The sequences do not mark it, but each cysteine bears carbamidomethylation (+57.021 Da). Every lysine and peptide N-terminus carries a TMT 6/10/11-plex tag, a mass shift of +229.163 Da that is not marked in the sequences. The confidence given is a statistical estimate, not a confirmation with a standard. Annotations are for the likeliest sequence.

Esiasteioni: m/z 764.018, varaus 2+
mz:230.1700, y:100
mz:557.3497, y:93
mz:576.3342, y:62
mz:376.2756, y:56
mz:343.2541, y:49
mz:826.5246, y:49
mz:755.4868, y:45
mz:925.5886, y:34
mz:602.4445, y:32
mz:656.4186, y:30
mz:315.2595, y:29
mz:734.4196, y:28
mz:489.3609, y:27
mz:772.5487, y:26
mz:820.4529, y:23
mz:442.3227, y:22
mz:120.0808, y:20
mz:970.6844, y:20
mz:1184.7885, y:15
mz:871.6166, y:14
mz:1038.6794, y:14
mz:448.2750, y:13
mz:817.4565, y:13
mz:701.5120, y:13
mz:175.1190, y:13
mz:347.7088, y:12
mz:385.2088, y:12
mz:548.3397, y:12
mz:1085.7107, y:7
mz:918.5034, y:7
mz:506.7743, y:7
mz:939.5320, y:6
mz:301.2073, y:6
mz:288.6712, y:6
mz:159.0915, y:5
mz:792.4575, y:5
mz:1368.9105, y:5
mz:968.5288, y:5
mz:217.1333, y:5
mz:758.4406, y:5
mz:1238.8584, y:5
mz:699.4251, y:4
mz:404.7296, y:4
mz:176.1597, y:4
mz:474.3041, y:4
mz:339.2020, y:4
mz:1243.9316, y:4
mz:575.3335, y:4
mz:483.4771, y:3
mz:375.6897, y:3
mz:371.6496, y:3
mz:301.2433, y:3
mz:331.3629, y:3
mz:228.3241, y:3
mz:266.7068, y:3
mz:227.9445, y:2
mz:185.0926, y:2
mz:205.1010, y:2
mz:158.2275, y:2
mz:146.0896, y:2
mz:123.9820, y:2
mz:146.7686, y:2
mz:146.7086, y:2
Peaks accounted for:
376.2756,y1 +K
489.3609,y2 +L
602.4445,y3 +I
701.5120,y4 +V
772.5487,y5 +A
871.6166,y6 +V
970.6844,y7 +V
1085.7107,y8 +D
1184.7885,y9 +V
343.2541,b1 +L
442.3227,b2 +V
557.3497,b3 +D
656.4186,b4 +V
755.4868,b5 +V
826.5246,b6 +A
925.5886,b7 +V
1038.6794,b8 +I
315.2595,a1
385.2088,int DVVA
230.1700,cleaved tag
ID: LVDVVAVILK [near certain]
PTMs: only the fixed ones
Elemental formula: C67[13C]8H133N13[15N]2O17
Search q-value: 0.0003
Protein's organism: Homo sapiens
Likely also present: AFQPFFVELTM[Oxidation]PYSVIR (3+), giving y1 175.1190, b2 448.2750, y4 474.3041, b3 576.3342, y6 734.4196, b5 820.4529

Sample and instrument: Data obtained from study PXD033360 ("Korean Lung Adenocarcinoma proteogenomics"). Sample: Homo sapiens. The sample: material: lung tissue; clinical group: never-smoker lung adenocarcinoma without EGFR or ALK alteration; extract: tryptic peptides, high-pH reversed-phase fraction, global proteome; fraction: 6. Protein cleavage by trypsin. For these measurements the instrument was Q Exactive and fragmentation was done by HCD.